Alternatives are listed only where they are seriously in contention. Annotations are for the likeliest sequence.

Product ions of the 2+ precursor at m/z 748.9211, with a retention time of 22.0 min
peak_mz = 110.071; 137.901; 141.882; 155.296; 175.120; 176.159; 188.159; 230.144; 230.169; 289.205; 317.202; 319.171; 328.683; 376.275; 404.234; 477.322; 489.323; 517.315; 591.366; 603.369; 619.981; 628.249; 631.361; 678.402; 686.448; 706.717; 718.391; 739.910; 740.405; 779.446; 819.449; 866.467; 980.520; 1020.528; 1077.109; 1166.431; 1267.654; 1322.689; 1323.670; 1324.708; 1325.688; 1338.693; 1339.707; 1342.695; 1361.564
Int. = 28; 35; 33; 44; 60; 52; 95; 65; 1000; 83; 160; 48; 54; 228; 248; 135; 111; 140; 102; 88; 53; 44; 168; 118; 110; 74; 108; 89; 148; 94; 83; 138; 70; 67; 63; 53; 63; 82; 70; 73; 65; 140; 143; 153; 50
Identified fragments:
376.275 → y1 +K(+229.16)
477.322 → y2 +T
591.366 → y3 +N
678.402 → y4 +S
779.446 → y5 +T
866.467 → y6 +S
980.520 → y7 +N
317.202 → b1 +(+229.16)-S
404.234 → b2 +S
517.315 → b3 +L
631.361 → b4 +N
718.391 → b5 +S
819.449 → b6 +T
289.205 → a1
489.323 → a3
603.369 → a4
739.910 → precursor-H2O++
740.405 → precursor-NH3++
230.169 → intact tag
Candidate peptides:
- (+229.16)-SSLNSTSNTK(+229.16): 99%
Modifications: a TMT 6/10/11-plex tag on the N-terminus and a TMT 6/10/11-plex tag on K10 | Chemical formula: C56[13C]8H111N15[15N]2O23 | Monoisotopic mass: 1495.8248 Da | Precursor error: +1.9 ppm | Share of listed intensity explained: 65% | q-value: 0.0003 | Precursor neutral mass: 1495.828 Da | Specificity: one end was not made by the enzyme

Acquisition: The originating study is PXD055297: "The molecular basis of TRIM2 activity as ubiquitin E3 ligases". Species listed for the study: Homo sapiens and Mus musculus. enzyme=trypsin. Peptide fragmentation: HCD.